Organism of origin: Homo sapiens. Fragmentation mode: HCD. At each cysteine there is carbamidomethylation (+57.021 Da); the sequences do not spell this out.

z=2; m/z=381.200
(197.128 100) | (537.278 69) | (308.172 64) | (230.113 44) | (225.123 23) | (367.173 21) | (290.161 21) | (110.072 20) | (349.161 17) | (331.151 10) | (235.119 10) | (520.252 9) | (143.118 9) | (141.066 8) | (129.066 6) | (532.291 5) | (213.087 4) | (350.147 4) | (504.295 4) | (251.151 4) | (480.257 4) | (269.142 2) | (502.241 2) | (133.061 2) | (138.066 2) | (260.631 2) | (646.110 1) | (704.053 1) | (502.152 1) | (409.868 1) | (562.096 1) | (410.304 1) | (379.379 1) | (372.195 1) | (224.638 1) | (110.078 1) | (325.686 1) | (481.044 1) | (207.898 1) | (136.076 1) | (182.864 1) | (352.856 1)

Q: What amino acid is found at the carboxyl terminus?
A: Asparagine, written N.

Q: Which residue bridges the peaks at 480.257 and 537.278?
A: The difference is 57.021, which corresponds to glycine (G), residue mass 57.021.

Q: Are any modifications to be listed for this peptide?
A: Yes: cyclisation to pyroglutamate on the N-terminus.

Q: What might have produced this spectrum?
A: [-17.0265]-QLGLHPN
Probability correct: 0.99
Alternatives: none in contention

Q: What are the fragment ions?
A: {"imm(H)": 110.07, "y1": 133.06, "a2": 197.13, "y2-NH3": 213.09, "b2": 225.12, "y2": 230.11, "int HP": 235.12, "int LH": 251.15, "y5-NH3++": 260.63, "y5++": 269.14, "int GLH": 308.17, "y6++": 325.69, "y3-H2O": 349.16, "y3-NH3": 350.15, "y3": 367.17, "parent-H2O++": 372.20, "y4": 480.26, "a5": 504.30, "y5-NH3": 520.25, "b5": 532.29, "y5": 537.28}

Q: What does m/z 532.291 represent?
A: The peak at m/z 532.291 belongs to b5, i.e. the first 5 residues (QLGLH), charge 1+.

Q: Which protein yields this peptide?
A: Putative uncharacterized protein encoded by LINC01590 (LINC01590, Q5TEZ4), residues 26 to 32 (shared; other genes: 1).

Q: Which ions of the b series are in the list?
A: b2 and b5.